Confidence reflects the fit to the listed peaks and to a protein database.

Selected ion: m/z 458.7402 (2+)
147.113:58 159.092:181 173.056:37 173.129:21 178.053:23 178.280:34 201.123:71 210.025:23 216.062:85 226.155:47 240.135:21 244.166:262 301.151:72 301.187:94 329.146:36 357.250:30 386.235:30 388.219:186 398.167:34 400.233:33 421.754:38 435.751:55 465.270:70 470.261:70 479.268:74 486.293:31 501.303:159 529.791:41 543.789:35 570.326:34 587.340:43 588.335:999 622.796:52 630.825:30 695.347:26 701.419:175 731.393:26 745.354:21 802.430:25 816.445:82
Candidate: (+43.01)-GDISISGPK
Assignment confidence: strong, 85%
PTMs: carbamylation on the N-terminus
Mass error: -0.3 ppm
Share of listed intensity explained: 70%
Backbone bonds with an ion: 8 of 8
Precursor neutral mass: 915.466 Da
Order not shown by the fragments: none
Ion assignments:
147.113 58 y1
159.092 181 n/a
173.056 37 n/a
173.129 21 internal IS-CO
178.053 23 n/a
178.280 34 n/a
201.123 71 internal IS
210.025 23 n/a
216.062 85 b2
226.155 47 y2-H2O
240.135 21 n/a
244.166 262 y2
301.151 72 a3
301.187 94 y3
329.146 36 b3
357.250 30 n/a
386.235 30 n/a
388.219 186 y4
398.167 34 b4-H2O
400.233 33 n/a
421.754 38 n/a
435.751 55 n/a
465.270 70 n/a
470.261 70 n/a
479.268 74 n/a
486.293 31 n/a
501.303 159 y5
529.791 41 n/a
543.789 35 n/a
570.326 34 y6-H2O
587.340 43 n/a
588.335 999 y6
622.796 52 n/a
630.825 30 n/a
695.347 26 n/a
701.419 175 y7
731.393 26 n/a
745.354 21 n/a
802.430 25 n/a
816.445 82 y8

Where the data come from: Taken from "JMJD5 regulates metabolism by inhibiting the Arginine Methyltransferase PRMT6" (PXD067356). Species listed for the study: Homo sapiens and Mus musculus. Sample conditions: genotype: JMJD5 wild type. Proteolysis: trypsin. Spectra from Orbitrap Fusion Lumos, fragmentation method HCD.